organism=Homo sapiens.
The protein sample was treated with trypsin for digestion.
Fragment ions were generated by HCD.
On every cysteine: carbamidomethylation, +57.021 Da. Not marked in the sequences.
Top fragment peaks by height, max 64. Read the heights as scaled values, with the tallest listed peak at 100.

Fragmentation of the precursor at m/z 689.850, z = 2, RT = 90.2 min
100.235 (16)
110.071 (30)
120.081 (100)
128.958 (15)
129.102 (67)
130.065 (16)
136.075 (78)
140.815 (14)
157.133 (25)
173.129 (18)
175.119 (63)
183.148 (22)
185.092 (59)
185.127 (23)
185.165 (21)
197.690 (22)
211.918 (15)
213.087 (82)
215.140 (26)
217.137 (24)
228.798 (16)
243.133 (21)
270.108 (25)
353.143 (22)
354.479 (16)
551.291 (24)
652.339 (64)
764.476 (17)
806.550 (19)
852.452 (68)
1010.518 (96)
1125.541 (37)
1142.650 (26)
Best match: [Carbamyl]-LPDGTSLTQTFR
Chance of being right: 0.99
Other contenders: none close
PTMs: carbamylation on the N-terminus | Theoretical neutral mass: 1377.6888 Da | Protein match: UBX domain-containing protein 1 (UBXN1, Q04323) | Observed mass: 1377.685 Da | Order taken from the database: L1-P2, G4-T5, S6-L7, Q9-F11
Annotated peaks: 120.081 = Imm-F; 129.102 = a1; 175.119 = y1; 185.092 = int PD-CO; 213.087 = int PD; 215.140 = int LT; 270.108 = int PDG; 551.291 = y4; 652.339 = y5; 852.452 = y7; 1010.518 = y9; 1125.541 = y10